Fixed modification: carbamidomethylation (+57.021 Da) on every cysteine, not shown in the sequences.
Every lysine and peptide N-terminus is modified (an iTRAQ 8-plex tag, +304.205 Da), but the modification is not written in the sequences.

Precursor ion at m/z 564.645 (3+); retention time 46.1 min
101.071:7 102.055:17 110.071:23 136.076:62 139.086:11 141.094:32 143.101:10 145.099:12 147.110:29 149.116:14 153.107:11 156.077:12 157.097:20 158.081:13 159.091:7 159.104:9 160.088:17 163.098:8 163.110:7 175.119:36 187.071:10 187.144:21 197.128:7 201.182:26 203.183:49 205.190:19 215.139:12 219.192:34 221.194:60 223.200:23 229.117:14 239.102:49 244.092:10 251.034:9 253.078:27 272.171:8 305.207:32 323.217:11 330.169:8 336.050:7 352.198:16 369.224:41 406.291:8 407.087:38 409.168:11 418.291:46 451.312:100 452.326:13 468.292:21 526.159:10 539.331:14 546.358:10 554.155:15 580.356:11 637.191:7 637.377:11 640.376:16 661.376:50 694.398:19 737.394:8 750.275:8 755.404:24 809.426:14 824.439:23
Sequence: LQDYIDTAVPPR [99%]
Mods: only the fixed ones
Chemical formula: C69[13C]7H122N19[15N]O23
Theoretical neutral mass: 1690.9197 Da
Intensity explained: 29%
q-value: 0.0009
Source protein: Putative arylsulfatase B (C7M84_019351, A0A3R7LZ14)
Residues: 508-519
Species: Penaeus vannamei
Measured neutral mass: 1690.913 Da
Residues whose order the peaks leave open: none
Assignments: 101.071 is imm Q; 136.076 is imm Y; 175.119 is y1; 272.171 is y2; 352.198 is y3-NH3; 369.224 is y3; 418.291 is b1; 468.292 is y4; 539.331 is y5; 546.358 is b2; 640.376 is y6; 661.376 is b3; 737.394 is y7-H2O; 755.404 is y7; 824.439 is b4

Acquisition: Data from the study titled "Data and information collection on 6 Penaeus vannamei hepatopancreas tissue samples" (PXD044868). Sample organism: Penaeus vannamei. Experimental condition: material: hepatopancreas; treatment: white spot syndrome virus infection; time: 12 h post infection. The protein sample was treated with trypsin for digestion. Data were collected on Q Exactive HF.